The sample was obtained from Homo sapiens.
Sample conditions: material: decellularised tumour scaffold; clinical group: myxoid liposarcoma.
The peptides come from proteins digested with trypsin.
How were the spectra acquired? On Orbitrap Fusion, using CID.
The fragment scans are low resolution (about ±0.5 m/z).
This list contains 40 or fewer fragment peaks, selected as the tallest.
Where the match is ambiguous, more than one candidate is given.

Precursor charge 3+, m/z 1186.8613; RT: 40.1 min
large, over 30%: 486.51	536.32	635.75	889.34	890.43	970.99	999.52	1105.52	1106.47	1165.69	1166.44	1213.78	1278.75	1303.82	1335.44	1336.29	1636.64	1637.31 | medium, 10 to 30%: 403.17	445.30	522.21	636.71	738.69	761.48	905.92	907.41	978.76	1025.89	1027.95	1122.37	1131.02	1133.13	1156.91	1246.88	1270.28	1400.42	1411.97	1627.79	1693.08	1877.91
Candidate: (tmt)-TAM(ox)STPHVAEPAENEQDEQDEN(deam)GAEASADLR
Match confidence: moderate, 75%
Lower-ranked matches: (tmt)-TAM(ox)STPHVAEPAENEQ(deam)DEQDENGAEASADLR - very weak, 10%
Localization is not certain.
Organism: Homo sapiens
Measured neutral mass: 3557.562 Da
Labelled peaks (first sequence): 403.17 is y3; 445.30 is y9++; 486.51 is b7++; 635.75 is b10++; 761.48 is y7; 889.34 is y9; 905.92 is b15++; 1027.95 is b17++; 1213.78 is b20++; 1335.44 is b22++; 1411.97 is y26++; 1636.64 is b29++; 1693.08 is b30++; 1877.91 is y17